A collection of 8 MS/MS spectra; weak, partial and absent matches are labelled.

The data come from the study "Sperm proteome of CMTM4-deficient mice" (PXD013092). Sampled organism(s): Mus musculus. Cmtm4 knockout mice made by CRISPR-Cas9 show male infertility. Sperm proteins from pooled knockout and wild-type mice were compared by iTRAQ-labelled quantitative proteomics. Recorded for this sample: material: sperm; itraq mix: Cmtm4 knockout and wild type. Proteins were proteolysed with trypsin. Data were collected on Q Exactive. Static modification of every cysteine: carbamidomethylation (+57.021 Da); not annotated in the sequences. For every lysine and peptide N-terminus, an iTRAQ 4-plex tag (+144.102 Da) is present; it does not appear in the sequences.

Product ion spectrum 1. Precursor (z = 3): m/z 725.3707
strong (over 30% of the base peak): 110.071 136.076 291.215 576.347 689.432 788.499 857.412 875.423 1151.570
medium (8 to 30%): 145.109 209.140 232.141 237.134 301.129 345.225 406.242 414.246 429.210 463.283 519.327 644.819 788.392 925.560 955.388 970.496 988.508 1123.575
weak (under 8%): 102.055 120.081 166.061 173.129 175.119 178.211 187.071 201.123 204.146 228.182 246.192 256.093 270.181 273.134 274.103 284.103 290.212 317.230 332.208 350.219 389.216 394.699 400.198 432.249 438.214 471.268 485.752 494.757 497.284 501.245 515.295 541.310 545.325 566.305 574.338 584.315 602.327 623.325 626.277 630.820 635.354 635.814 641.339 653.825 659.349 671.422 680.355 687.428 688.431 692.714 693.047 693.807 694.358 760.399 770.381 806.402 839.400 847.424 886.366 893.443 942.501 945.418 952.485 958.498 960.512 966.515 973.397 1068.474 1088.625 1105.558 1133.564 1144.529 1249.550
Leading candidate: SLS[Phospho]TSGESLYHVLGLDK 40%; else SLSTS[Phospho]GESLYHVLGLDK 30%; else SLST[Phospho]SGESLYHVLGLDK 30%
Marked peaks, taking the likeliest candidate: 102.055 -> imm(E), 110.071 -> imm(H), 136.076 -> imm(Y), 145.109 -> whole tag, 173.129 -> int(SL-28), 187.071 -> int(GE), 201.123 -> int(SL), 204.146 -> a1, 209.140 -> int(HV-28), 232.141 -> b1, 237.134 -> int(HV), 256.093 -> int(SGE-18), 270.181 -> int(VLG), 273.134 -> int(YH-28), 274.103 -> int(SGE), 291.215 -> y1, 301.129 -> int(YH), 317.230 -> a2, 345.225 -> b2, 350.219 -> int(HVL), 389.216 -> y2-17, 400.198 -> int(YHV), 406.242 -> y2, 414.246 -> b3-98, 463.283 -> y7(2+), 501.245 -> int(SLYH), 515.295 -> b4-98, 519.327 -> y3, 576.347 -> y4, 602.327 -> b5-98, 644.819 -> b11-98(2+), 659.349 -> b6-98, 671.422 -> y5-18, 689.432 -> y5, 692.714 -> prec-98(3+), 693.047 -> prec-98(3+) M+1, 693.807 -> b11(2+), 694.358 -> b12-98(2+), 788.392 -> b7-98, 788.499 -> y6, 875.423 -> b8-98, 886.366 -> b7, 925.560 -> y7, 955.388 -> b8-18, 973.397 -> b8, 988.508 -> b9-98, 1068.474 -> b9-18, 1088.625 -> y8, 1151.570 -> b10-98, 1249.550 -> b10

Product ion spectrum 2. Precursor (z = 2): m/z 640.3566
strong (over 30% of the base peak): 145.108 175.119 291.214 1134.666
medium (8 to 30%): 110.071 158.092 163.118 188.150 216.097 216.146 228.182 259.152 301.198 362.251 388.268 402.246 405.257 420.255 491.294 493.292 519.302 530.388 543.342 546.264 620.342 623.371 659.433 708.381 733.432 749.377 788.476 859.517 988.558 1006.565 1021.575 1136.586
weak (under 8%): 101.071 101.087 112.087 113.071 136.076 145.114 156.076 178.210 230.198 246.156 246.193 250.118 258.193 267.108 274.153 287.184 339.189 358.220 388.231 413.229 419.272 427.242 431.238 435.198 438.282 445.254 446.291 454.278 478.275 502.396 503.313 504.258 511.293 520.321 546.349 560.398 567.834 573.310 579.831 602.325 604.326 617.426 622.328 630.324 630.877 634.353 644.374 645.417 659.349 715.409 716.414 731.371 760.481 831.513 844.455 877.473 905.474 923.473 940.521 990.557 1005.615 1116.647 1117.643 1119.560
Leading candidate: AASGDITNNK as its M+1 isotope 90%
Marked peaks: 145.108 -> whole tag, 188.150 -> a1, 216.097 -> int(ASG), 216.146 -> b1, 287.184 -> b2, 291.214 -> y1, 358.220 -> y5-18(2+), 388.231 -> y2-17, 405.257 -> y2, 413.229 -> b4-18, 431.238 -> b4, 519.302 -> y3, 546.264 -> b5, 620.342 -> y4, 659.349 -> b6, 716.414 -> y5-17, 733.432 -> y5, 905.474 -> y7

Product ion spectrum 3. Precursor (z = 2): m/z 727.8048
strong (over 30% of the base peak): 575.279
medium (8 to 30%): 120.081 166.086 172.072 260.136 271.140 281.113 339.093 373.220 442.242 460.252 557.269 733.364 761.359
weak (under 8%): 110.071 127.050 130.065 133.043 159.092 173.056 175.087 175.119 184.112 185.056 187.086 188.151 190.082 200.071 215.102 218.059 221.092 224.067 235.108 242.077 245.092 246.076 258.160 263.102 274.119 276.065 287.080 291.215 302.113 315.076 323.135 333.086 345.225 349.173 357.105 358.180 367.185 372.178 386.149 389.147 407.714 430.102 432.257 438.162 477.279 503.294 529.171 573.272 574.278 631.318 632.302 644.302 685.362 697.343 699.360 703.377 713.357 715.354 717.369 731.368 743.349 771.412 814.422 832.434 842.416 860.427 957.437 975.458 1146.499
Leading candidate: DLSDWVDGCD[Dehydrated]F 80%; else DLSDWVD[Dehydrated]GCDF 10%
Marked peaks, taking the likeliest candidate: 120.081 -> imm(F), 133.043 -> imm(C(cam)), 159.092 -> imm(W), 166.086 -> y1, 173.056 -> int(DG), 215.102 -> int(VD), 218.059 -> int(GC), 245.092 -> y2-18, 260.136 -> b1, 263.102 -> y2, 274.119 -> int(DW-28), 302.113 -> int(DW), 315.076 -> int(GCD[Dehydrated]), 333.086 -> int(DGC), 345.225 -> a2, 373.220 -> b2, 389.147 -> int(SDW), 430.102 -> int(DGCD[Dehydrated]), 432.257 -> a3, 442.242 -> b3-18, 460.252 -> b3, 557.269 -> b4-18, 575.279 -> b4, 733.364 -> a5, 743.349 -> b5-18, 761.359 -> b5, 832.434 -> a6, 842.416 -> b6-18, 860.427 -> b6, 957.437 -> b7-18, 975.458 -> b7

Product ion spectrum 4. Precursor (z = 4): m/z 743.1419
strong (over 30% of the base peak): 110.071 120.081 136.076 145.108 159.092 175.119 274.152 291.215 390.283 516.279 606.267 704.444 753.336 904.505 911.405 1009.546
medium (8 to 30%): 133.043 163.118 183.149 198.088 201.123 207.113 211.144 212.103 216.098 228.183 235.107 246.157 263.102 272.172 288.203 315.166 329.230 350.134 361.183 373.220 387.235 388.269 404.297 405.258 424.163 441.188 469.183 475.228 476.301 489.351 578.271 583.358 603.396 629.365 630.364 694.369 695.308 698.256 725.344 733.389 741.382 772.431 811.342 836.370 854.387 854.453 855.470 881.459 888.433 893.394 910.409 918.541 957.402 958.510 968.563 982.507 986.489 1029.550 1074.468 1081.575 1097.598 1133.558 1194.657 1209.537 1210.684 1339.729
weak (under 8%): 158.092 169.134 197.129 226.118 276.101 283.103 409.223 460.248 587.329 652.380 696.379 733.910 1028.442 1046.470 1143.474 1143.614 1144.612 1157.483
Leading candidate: EVPISN[Deamidated]GSGFVVASDGLIVTNAHVVADR as its M+1 isotope 90%
Marked peaks: 110.071 -> imm(H), 120.081 -> imm(F), 145.108 -> whole tag, 158.092 -> y1-17, 175.119 -> y1, 246.157 -> a1, 274.152 -> b1, 315.166 -> int(VTN), 361.183 -> y3, 373.220 -> b2, 460.248 -> y4, 583.358 -> b4, 652.380 -> b5-18, 696.379 -> y6, 881.459 -> y8, 982.507 -> y9, 986.489 -> b9, 1081.575 -> y10, 1133.558 -> b10, 1194.657 -> y11

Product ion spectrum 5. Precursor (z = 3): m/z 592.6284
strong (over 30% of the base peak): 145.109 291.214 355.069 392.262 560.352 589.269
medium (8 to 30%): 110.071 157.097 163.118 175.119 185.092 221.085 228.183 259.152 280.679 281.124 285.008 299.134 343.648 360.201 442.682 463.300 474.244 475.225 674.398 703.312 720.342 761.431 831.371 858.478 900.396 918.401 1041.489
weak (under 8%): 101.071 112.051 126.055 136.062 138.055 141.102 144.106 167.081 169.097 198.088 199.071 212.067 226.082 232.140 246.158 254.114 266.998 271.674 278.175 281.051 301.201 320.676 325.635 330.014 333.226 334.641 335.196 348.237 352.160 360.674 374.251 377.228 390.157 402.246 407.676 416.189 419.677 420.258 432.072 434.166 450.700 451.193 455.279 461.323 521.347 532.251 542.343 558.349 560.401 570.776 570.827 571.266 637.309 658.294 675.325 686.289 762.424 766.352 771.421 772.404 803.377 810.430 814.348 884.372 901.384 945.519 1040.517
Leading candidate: NTN[Deamidated]NNQSPSNPATK 70%; else NTNN[Deamidated]NQSPSNPATK 25%
Marked peaks, taking the likeliest candidate: 101.071 -> imm(Q), 141.102 -> int(PA-28), 145.109 -> whole tag, 157.097 -> int(SP-28), 167.081 -> int(SP-18), 169.097 -> int(PA), 185.092 -> int(SP), 259.152 -> b1, 271.674 -> y4-18(2+), 280.679 -> y4(2+), 281.124 -> int(PSN-18), 291.214 -> y1, 299.134 -> int(PSN), 360.201 -> b2, 374.251 -> y2-18, 392.262 -> y2, 463.300 -> y3, 475.225 -> b3, 542.343 -> y4-18, 560.352 -> y4, 589.269 -> b4, 674.398 -> y5, 686.289 -> b5-17, 703.312 -> b5, 761.431 -> y6, 803.377 -> a6, 814.348 -> b6-17, 831.371 -> b6, 858.478 -> y7, 900.396 -> b7-18, 901.384 -> b7-17, 918.401 -> b7, 945.519 -> y8

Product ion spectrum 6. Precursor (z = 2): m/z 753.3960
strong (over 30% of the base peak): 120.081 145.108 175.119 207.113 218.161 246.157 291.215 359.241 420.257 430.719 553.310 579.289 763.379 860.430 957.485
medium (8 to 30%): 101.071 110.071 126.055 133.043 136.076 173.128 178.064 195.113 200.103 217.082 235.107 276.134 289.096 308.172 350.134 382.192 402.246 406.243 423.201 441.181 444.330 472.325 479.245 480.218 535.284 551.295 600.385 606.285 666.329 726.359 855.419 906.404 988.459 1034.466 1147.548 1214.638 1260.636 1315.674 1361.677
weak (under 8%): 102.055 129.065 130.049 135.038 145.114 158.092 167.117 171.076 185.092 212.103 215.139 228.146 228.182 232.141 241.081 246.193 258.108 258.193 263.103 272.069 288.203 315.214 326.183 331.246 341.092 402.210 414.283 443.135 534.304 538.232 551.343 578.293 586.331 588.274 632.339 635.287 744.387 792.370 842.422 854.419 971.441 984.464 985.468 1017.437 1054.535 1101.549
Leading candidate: TLIQNCGAS[Formyl]TIR 60%; else TLIQNCGAST[Formyl]IR 25%
Marked peaks, taking the likeliest candidate: 101.071 -> imm(Q), 133.043 -> imm(C(cam)), 145.108 -> whole tag, 158.092 -> y1-17, 175.119 -> y1, 218.161 -> a1, 246.157 -> b1, 288.203 -> y2, 331.246 -> a2, 359.241 -> b2, 444.330 -> a3, 472.325 -> b3, 600.385 -> b4, 632.339 -> y6, 744.387 -> prec-18(2+), 792.370 -> y7, 906.404 -> y8, 1017.437 -> y9-17, 1034.466 -> y9, 1147.548 -> y10, 1260.636 -> y11

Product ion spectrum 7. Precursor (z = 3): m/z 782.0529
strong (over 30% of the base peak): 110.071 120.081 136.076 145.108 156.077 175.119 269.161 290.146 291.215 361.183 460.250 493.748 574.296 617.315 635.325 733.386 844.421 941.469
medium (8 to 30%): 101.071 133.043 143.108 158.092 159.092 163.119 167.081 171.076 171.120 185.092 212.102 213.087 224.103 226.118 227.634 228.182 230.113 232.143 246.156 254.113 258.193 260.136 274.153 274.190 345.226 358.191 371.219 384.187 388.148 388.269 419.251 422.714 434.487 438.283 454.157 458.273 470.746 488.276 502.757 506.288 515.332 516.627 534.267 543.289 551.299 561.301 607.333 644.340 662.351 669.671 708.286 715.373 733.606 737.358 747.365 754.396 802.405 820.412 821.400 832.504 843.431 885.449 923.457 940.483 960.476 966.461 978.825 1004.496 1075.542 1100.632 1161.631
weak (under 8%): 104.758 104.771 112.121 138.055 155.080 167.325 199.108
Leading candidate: SLDTTASTTAYFPPGATLN[Deamidated]DR 99%
Marked peaks: 120.081 -> imm(F), 136.076 -> imm(Y), 145.108 -> whole tag, 158.092 -> y1-17, 175.119 -> y1, 212.102 -> int(GAT-18), 226.118 -> int(PGA), 230.113 -> int(GAT), 232.143 -> b1, 290.146 -> y2, 345.226 -> b2, 388.148 -> y3-17, 422.714 -> y8(2+), 460.250 -> b3, 543.289 -> b4-18, 561.301 -> b4, 644.340 -> b5-18, 662.351 -> b5, 715.373 -> b6-18, 733.386 -> b6, 747.365 -> y7, 802.405 -> b7-18, 820.412 -> b7, 844.421 -> y8, 923.457 -> y9-18, 941.469 -> y9, 1004.496 -> b9-18, 1075.542 -> b10-18

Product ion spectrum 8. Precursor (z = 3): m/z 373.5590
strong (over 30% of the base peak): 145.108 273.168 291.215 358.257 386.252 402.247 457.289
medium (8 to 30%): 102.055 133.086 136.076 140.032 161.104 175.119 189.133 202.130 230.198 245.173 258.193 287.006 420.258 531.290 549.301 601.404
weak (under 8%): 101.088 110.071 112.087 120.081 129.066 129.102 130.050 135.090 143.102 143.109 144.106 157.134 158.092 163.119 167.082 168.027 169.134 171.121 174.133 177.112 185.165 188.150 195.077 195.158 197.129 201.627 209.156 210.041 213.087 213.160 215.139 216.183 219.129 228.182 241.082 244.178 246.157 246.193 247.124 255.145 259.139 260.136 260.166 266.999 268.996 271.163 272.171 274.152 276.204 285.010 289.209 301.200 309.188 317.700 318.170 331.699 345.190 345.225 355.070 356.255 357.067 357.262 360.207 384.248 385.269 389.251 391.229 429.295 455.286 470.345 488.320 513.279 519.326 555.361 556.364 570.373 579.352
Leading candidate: GALALEEK 90%
Marked peaks: 102.055 -> imm(E), 145.108 -> whole tag, 201.627 -> y2-18(2+), 202.130 -> b1, 245.173 -> a2, 273.168 -> b2, 291.215 -> y1, 331.699 -> y4(2+), 358.257 -> a3, 386.252 -> b3, 402.247 -> y2-18, 420.258 -> y2, 429.295 -> a4, 457.289 -> b4, 531.290 -> y3-18, 549.301 -> y3, 570.373 -> b5